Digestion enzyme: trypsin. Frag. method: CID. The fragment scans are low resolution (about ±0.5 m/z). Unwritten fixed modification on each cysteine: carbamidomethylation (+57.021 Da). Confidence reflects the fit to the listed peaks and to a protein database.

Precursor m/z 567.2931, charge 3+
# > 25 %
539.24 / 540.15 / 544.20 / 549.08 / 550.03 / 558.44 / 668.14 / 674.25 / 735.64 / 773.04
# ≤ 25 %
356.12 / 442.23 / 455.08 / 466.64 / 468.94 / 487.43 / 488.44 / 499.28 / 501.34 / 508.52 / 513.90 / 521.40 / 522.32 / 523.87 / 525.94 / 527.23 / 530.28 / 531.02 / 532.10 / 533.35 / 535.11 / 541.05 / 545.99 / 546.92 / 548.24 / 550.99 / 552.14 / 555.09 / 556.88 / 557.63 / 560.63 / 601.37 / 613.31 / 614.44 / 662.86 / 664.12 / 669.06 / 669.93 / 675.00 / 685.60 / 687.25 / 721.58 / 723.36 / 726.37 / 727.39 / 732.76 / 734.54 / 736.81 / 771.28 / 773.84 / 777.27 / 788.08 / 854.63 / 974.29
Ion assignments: 455.08 (b5-H2O); 499.28 (y5); 527.23 (b6-NH3); 544.20 (b6 or b10++); 601.37 (b11++); 613.31 (y6); 685.60 (b13++); 726.37 (y7); 771.28 (y14++ or b8-NH3); 777.27 (b15++); 974.29 (b9)
Ranking:
* SAVNTAEDWLNPAAIK (probable, 90%)
Modifications: none
Error: -0.1 ppm
Explained intensity: 15%
Cleavages seen: 5 of 15
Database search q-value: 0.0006
Measured neutral mass: 1698.857 Da